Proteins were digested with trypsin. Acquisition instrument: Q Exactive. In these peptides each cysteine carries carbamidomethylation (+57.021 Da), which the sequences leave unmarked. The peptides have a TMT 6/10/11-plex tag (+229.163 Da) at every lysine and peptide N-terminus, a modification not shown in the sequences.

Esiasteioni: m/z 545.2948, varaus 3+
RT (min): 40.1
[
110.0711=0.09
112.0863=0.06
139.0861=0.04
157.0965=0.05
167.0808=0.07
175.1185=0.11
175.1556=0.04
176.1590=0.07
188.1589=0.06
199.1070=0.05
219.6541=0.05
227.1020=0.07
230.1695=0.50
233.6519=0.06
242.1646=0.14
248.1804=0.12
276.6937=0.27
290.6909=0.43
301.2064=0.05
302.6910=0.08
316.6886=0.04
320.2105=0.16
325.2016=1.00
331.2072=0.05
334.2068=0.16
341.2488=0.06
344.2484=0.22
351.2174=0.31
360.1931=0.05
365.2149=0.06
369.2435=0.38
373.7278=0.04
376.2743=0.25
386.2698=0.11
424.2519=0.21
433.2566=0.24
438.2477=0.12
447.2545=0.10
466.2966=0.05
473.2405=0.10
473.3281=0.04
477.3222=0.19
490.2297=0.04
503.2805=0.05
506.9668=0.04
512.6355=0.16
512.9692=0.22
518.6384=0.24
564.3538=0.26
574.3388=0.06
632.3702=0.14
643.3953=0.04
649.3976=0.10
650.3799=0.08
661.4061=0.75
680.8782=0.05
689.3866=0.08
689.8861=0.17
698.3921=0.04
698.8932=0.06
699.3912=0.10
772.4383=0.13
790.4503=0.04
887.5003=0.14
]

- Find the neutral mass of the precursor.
  The m/z less the proton mass (1.00728), all multiplied by 3, is 1632.863 Da.

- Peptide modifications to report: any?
  Yes: phosphorylation on S4.

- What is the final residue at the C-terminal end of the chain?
  Lysine, written K.

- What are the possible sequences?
  RPPS[Phospho]PEPSTK 99%

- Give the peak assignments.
  376.2743 -> y(1); 477.3222 -> y(2); 564.3538 -> y(3); 661.4061 -> y(4); 331.2072 -> y(4)++; 790.4503 -> y(5); 887.5003 -> y(6); 386.2698 -> b(1); 242.1646 -> b(2)++; 290.6909 -> b(3)++; 643.3953 -> y(4)-H2O; 772.4383 -> y(5)-H2O; 466.2966 -> b(2)-NH3; 233.6519 -> b(2)-NH3++; 649.3976 -> b(4)-H3PO4; 325.2016 -> b(4)-H3PO4++; 373.7278 -> b(5)-H3PO4++; 438.2477 -> b(6)-H3PO4++; 512.6355 -> p-H3PO4+++; 199.1070 -> internal PE-CO; 227.1020 -> internal PE; 112.0863 -> imm R-NH3; 230.1695 -> tag ion; 512.9692 -> p-H3PO4+++ isotope

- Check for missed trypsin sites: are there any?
  No.

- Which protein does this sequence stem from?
  Spectrin beta chain, non-erythrocytic 1 (SPTBN1, Q01082), residues 2099 to 2108.